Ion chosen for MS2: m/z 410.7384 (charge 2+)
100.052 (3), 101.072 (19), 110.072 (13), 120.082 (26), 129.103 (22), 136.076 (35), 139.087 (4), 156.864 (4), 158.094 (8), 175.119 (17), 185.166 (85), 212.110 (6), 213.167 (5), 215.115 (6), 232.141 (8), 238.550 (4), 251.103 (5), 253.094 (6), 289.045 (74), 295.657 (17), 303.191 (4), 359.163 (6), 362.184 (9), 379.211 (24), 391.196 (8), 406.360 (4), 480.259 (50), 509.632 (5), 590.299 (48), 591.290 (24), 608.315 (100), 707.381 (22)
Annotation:
  101.07 Imm-Q
  120.08 Imm-F
  158.09 y1-NH3
  175.12 y1
  185.17 a2
  215.12 y2-NH3
  232.14 y2
  295.66 y5-H2O++
  362.18 y3-NH3
  379.21 y3
  480.26 y4
  591.29 y5-NH3
  608.32 y5
  707.38 y6
Call: LVQTFGR
Assignment confidence: very high
PTMs: none | Error: +2.4 ppm | Bonds covered: 6 of 6 | Precursor neutral mass: 819.462 Da | Order not shown by the fragments: none

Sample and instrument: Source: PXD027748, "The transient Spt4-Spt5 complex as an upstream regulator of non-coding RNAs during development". Material from Paramecium tetraurelia was analysed. The sample: material: whole-cell extract; time: beginning of sexual cycle (meiosis); medium: WGP medium, then starved; extract: anti-FLAG immunoprecipitate. The digestion used trypsin. MS instrument: Q Exactive.